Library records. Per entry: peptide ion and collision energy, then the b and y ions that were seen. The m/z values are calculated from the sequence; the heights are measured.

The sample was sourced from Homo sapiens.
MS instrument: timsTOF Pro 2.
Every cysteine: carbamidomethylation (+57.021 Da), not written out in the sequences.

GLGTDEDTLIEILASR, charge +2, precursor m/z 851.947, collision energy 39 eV
228.134	45	b3
262.151	72	y2
329.182	61	b4
333.188	41	y3
444.209	73	b5
446.272	73	y4
559.356	67	y5
573.251	57	b6
688.278	35	b7
688.399	89	y6
789.326	42	b8
801.483	100	y7
902.410	16	b9
914.567	76	y8
1015.494	32	b10
1015.615	21	y9
1130.642	56	y10
1144.537	19	b11
1257.621	21	b12
1259.684	35	y11
1370.705	7	b13
1374.711	47	y12
1532.780	32	y14

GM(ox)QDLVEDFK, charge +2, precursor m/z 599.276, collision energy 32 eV
294.181	80	y2
333.123	43	b3
409.208	100	y3
448.150	65	b4
538.251	88	y4
561.234	36	b5
637.319	48	y5
660.302	29	b6
750.403	70	y6
865.430	56	y7
993.489	96	y8
1051.440	30	b9

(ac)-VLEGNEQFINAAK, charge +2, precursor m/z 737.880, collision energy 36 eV
218.150	74	y2
289.187	49	y3
403.230	94	y4
516.314	77	y5
663.382	100	y6
791.441	93	y7
920.484	67	y8
1034.526	47	y9
1091.548	53	y10
1186.574	37	b10
1220.591	34	y11

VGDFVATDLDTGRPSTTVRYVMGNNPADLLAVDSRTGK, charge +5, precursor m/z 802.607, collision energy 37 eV
272.124	76	b3
417.227	60	y8^2
419.193	100	b4
461.283	88	y4
473.769	69	y9^2
518.261	66	b5
548.315	56	y5
589.298	28	b6
663.342	67	y6
671.870	61	y13^2
690.346	51	b7
722.857	81	b14^2
762.410	58	y7
805.373	37	b8
833.448	59	y8
918.457	77	b9
946.532	69	y9
1059.616	34	y10
1126.071	52	b21^2
1174.643	66	y11
1331.684	56	y25^2

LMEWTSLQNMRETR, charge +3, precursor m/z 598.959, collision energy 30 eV
245.132	25	b2
276.167	19	y2
374.174	31	b3
403.701	40	y6^2
405.209	11	y3
467.730	24	y7^2
524.272	30	y8^2
560.254	47	b4
567.788	40	y9^2
618.312	28	y10^2
661.301	18	b5
692.351	24	y5
711.351	79	y11^2
775.873	100	y12^2
841.393	31	y13^2
1047.536	5	y8
1234.559	16	b10

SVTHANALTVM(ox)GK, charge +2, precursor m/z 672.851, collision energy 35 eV
351.170	77	y3
425.214	69	b4
450.238	33	y4
496.251	42	b5
551.286	56	y5
610.294	50	b6
664.370	11	y6
681.331	37	b7
735.407	54	y7
794.416	81	b8
849.450	100	y8
895.463	58	b9
920.487	59	y9
994.532	9	b10
1057.546	38	y10
1141.567	57	b11
1158.594	45	y11

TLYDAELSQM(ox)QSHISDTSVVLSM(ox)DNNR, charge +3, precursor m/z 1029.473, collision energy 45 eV
289.162	27	y2
433.195	52	y7^2
482.729	27	y8^2
518.232	25	y4
665.267	52	y5
752.299	49	y6
852.404	18	y15^2
865.383	100	y7
895.921	27	y16^2
918.409	22	b16^2
964.452	44	y8
968.933	50	b17^2
1012.449	29	b18^2
1061.984	39	b19^2
1063.520	20	y9
1111.518	24	b20^2
1150.552	23	y10
1251.600	47	y11
1366.627	18	y12
1453.659	22	y13
1566.743	11	y14